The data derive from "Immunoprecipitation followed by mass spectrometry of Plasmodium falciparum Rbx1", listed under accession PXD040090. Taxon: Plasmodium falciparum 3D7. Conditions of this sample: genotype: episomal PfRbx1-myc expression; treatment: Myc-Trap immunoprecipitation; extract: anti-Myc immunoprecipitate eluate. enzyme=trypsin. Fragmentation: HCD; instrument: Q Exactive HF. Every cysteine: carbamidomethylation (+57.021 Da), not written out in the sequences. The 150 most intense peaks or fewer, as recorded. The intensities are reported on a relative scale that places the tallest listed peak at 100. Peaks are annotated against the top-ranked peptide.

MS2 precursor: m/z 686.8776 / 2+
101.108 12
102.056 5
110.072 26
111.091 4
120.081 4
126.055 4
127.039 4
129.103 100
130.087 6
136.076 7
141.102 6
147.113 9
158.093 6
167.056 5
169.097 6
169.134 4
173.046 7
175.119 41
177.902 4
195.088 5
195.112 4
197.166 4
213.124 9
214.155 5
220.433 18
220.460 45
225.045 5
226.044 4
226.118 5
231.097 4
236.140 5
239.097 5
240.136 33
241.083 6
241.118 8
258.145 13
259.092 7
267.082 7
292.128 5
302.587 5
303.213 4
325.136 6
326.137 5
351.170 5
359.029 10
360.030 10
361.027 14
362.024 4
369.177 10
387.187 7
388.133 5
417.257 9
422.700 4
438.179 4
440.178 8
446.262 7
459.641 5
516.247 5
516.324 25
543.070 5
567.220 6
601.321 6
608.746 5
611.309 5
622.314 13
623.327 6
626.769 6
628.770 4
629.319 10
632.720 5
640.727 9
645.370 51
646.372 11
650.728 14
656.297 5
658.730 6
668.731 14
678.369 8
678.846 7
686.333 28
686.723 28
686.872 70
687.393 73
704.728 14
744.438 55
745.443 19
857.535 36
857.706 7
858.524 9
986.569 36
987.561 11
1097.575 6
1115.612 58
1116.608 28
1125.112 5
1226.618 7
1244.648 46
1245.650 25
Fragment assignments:
  175.119 y1
  303.213 y2
  417.257 y3
  516.324 y4
  645.370 y5
  744.438 y6
  857.535 y7
  986.569 y8
  1115.612 y9
  1244.648 y10
  258.145 b2
  387.187 b3
  629.319 b5
  158.093 y1-NH3
  1097.575 y9-H2O
  1226.618 y10-H2O
  240.136 b2-H2O
  241.118 b2-NH3
  369.177 b3-H2O
  611.309 b5-H2O
  101.108 a1
  601.321 a5
  678.369 p-NH3++
  231.097 internal EE-CO
  241.083 internal EE-H2O
  259.092 internal EE
  388.133 internal EEE
  102.056 immonium E
  646.372 y5 M+1
  745.443 y6 M+1
  1116.608 y9 M+1
  1245.650 y10 M+1
Suggested sequence: KEEELVEVNKR
Probability correct: 99%
Mods: none | Mass error: +3.5 ppm | Cleavages seen: 10 of 10 | Observed mass: 1371.741 Da